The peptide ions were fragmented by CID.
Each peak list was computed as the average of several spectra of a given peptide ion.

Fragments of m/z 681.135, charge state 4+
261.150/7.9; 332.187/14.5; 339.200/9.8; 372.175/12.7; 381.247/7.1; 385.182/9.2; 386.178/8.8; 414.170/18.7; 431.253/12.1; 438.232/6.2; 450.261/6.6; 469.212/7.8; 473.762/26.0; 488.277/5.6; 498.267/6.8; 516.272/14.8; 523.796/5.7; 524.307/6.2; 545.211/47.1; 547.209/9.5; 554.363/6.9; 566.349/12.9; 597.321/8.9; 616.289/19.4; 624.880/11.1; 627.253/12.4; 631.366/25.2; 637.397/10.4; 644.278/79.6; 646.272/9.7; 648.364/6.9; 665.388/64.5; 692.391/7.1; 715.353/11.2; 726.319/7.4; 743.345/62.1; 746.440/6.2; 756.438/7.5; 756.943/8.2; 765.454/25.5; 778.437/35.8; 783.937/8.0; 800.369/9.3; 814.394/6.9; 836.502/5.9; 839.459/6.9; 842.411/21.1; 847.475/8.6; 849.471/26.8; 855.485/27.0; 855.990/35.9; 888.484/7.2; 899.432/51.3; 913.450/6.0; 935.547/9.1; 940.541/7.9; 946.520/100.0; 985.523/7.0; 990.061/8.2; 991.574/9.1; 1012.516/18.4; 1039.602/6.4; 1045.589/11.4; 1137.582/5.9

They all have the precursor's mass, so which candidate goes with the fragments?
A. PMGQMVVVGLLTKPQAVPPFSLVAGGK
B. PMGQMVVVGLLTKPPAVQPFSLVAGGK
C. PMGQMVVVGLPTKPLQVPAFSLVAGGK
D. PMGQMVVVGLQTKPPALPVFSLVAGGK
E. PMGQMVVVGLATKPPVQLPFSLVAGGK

Choose C, PMGQMVVVGLPTKPLQVPAFSLVAGGK. Matched b and y ion counts: 16 for A, 16 for B, 23 for C, 16 for D and 16 for E.

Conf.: 99%
Assignments: 261.150 y3, 332.187 y4, 339.200 int PLQ, 386.178 a4, 414.170 b4, 431.253 y5, 473.762 y10++, 516.272 int PAFSL, 545.211 b5, 616.289 a6, 627.253 b6-NH3, 631.366 y7, 644.278 b6, 665.388 int PTKPLQ, 692.391 y14++, 715.353 a7, 726.319 b7-NH3, 743.345 b7, 756.438 y15++, 756.943 y15++ M+1, 778.437 y8, 842.411 b8, 849.471 y9, 855.485 y17++, 855.990 y17++ M+1, 888.484 b17++, 899.432 b9, 940.541 y19++, 946.520 y10, 990.061 y20++, 1012.516 b10, 1039.602 y21++, 1045.589 y11